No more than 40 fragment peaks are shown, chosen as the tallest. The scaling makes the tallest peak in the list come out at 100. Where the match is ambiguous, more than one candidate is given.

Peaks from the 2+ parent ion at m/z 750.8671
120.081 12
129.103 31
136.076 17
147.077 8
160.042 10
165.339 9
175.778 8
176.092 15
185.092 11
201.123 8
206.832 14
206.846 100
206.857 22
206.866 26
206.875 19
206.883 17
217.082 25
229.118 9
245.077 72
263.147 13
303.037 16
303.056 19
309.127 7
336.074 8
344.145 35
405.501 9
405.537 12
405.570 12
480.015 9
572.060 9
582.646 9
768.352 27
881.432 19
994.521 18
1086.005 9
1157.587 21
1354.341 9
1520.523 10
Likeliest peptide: DEVYLIDSGAQYK (fairly high)
Molecular formula: C67H101N15O24 | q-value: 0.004 | Protein: Xaa-Pro aminopeptidase 1 (XPNPEP1, Q9NQW7) | Order not fixed by the main ion series: D1-E2, D7-K13
Annotation: 129.103 [y1-18] | 136.076 [Y immonium] | 217.082 [a2] | 245.077 [b2] | 344.145 [b3] | 768.352 [y7] | 881.432 [y8] | 994.521 [y9] | 1157.587 [y10]

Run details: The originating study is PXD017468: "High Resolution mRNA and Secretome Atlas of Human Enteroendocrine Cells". Organism(s): Homo sapiens. Digestion of the proteins employed trypsin. Instrument used: Q Exactive HF. Fragmentation used: HCD.